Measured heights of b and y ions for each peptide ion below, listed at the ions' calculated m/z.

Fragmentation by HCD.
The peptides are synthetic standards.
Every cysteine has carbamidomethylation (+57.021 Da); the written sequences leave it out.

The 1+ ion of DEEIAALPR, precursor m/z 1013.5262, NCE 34
898.499;999 = y8
374.119;729 = b3
629.278;659 = b6
272.172;629 = y2
558.241;599 = b5
640.414;579 = y6
487.203;410 = b4
769.457;380 = y7
245.077;210 = b2
385.256;150 = y3
175.119;130 = y1
456.293;130 = y4
527.330;110 = y5
742.362;110 = b7

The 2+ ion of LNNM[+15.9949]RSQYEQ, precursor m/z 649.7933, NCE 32
860.404;999 = b7
147.076;884 = y1
228.134;620 = b2
1023.468;471 = b8
1152.510;436 = b9
1071.452;368 = y8
430.706;321 = b7^2
512.237;230 = b8^2
810.374;230 = y6
732.346;218 = b6
576.759;172 = b9^2
276.119;161 = y2
645.314;138 = b5
439.182;126 = y3
1185.495;115 = y9
342.177;103 = b3
366.677;92 = b6^2
957.409;92 = y7
489.213;57 = b4

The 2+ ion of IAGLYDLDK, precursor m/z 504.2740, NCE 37
823.420;999 = y7
894.457;959 = y8
375.224;819 = y3
262.140;789 = y2
653.314;769 = y5
185.128;739 = b2
490.251;709 = y4
242.150;699 = b3
147.113;350 = y1
766.398;140 = y6
633.324;50 = b6
327.161;20 = y5^2
355.234;20 = b4

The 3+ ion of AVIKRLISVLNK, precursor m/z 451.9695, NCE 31
592.398;999 = y10^2
535.856;290 = y9^2
147.113;270 = y1
171.113;240 = b2
261.156;190 = y2
560.340;120 = y5
374.240;80 = y3
490.834;70 = b9^2
641.932;60 = y11^2
471.808;50 = y8^2
441.300;30 = b8^2
673.424;30 = y6
284.700;20 = b5^2
397.784;20 = b7^2
473.308;20 = y4
794.561;20 = b7
980.661;20 = b9

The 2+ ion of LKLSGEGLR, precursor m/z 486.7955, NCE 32
731.405;999 = y7
618.321;470 = y6
430.253;290 = y8^2
242.186;200 = b2
531.289;100 = y5
175.119;90 = y1
355.270;80 = b3
345.224;60 = y3
859.500;40 = y8
474.267;10 = y4

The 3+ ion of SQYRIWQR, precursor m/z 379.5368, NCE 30
461.256;999 = y6^2
175.119;250 = y1
489.257;190 = y3
525.286;190 = y7^2
602.341;140 = y4
303.178;120 = y2
216.098;80 = b2
268.135;20 = b4^2
535.262;20 = b4